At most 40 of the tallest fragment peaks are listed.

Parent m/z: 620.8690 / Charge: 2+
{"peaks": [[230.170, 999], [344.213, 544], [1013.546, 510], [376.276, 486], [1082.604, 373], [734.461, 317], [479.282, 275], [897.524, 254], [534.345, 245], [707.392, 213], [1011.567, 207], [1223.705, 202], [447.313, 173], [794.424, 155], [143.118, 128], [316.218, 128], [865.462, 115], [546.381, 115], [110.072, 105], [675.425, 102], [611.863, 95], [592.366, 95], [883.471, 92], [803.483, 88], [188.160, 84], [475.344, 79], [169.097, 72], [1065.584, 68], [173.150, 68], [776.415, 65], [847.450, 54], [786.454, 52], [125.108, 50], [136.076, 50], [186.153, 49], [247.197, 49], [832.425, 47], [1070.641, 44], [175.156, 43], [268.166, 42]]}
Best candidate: [TMT6plex]-NYLSSAK[TMT6plex] (very high)
Theoretical neutral mass: 1239.7229 Da
Error: +0.5 ppm
Bond coverage: 5 of 6
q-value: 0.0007
Protein match: UPF0754 membrane protein SAV1846 (SAV1846, Q99T32)
Residues: 174-180
Protein's organism: Staphylococcus aureus
Observed mass: 1239.723 Da
Fragment matches: [(136.076, "immonium Y"), (230.170, "whole tag"), (316.218, "a1"), (344.213, "b1"), (376.276, "y1"), (447.313, "y2"), (479.282, "a2"), (534.345, "y3"), (592.366, "a3"), (611.863, "precursor-H2O^2"), (707.392, "b4"), (734.461, "y5"), (776.415, "b5-H2O"), (794.424, "b5"), (847.450, "b6-H2O"), (865.462, "b6"), (897.524, "y6")]

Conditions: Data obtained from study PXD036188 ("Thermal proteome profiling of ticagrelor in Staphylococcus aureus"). This one is from Staphylococcus aureus. Conditions of this sample: tmt mix: ticagrelor doses and temperatures (2D thermal proteome profiling). Digestion was done with trypsin. The instrument used was Q Exactive.